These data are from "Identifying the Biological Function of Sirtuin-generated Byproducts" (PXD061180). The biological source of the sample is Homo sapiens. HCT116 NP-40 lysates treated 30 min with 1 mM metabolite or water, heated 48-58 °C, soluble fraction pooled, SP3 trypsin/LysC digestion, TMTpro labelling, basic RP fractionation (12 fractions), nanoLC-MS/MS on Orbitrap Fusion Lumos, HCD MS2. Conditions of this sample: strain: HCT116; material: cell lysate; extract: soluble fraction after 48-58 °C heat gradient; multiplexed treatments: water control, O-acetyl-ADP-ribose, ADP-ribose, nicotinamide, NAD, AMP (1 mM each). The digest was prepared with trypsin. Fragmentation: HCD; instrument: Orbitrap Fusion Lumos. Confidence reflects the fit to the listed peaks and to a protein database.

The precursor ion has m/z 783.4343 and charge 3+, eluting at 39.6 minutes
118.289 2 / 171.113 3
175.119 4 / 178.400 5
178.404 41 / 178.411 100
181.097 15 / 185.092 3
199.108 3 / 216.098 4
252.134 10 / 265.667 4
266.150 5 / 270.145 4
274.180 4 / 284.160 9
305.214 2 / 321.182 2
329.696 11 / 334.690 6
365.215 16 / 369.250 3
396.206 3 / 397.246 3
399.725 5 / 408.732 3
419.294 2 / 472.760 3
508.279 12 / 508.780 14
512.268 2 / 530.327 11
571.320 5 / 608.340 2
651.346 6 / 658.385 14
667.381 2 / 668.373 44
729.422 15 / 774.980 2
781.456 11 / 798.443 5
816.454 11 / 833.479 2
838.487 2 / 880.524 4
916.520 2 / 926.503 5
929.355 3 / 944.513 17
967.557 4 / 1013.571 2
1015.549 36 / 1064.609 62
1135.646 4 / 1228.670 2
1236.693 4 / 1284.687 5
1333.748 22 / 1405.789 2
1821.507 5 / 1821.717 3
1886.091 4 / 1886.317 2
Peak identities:
175.119	y1
571.320	y5
668.373	y6
334.690	y6^2+
781.456	y7
880.524	y8
967.557	y9
1064.609	y10
1135.646	y11
1236.693	y12
1333.748	y13
667.381	y13^2+
530.327	b2
658.385	b3
729.422	b4
816.454	b5
944.513	b6
1015.549	b7
1284.687	b10
651.346	y6-NH3
798.443	b5-H2O
926.503	b6-H2O
916.520	a6
171.113	int(AV)
181.097	int(PT-H2O)
185.092	int(PS)
199.108	int(PT)
216.098	int(SQ)
252.134	int(APT-H2O)
266.150	int(PPA)
270.145	int(APT)
284.160	int(PSV)
397.246	int(PSVI)
305.214	tag ion
Top hit: [TMTpro]-PQQASQAPTAPSVIPPAVER
Confidence: 0.99
Alternatives: none
PTMs: a TMTpro tag on the N-terminus | Theoretical neutral mass: 2347.2820 Da | Precursor mass error: -0.4 ppm | Bond coverage: 15 of 19 | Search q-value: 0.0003 | From protein: Coiled-coil and C2 domain-containing protein 1B (CC2D1B, Q5T0F9) | Order not shown by the fragments: P1-Q2, P16-E19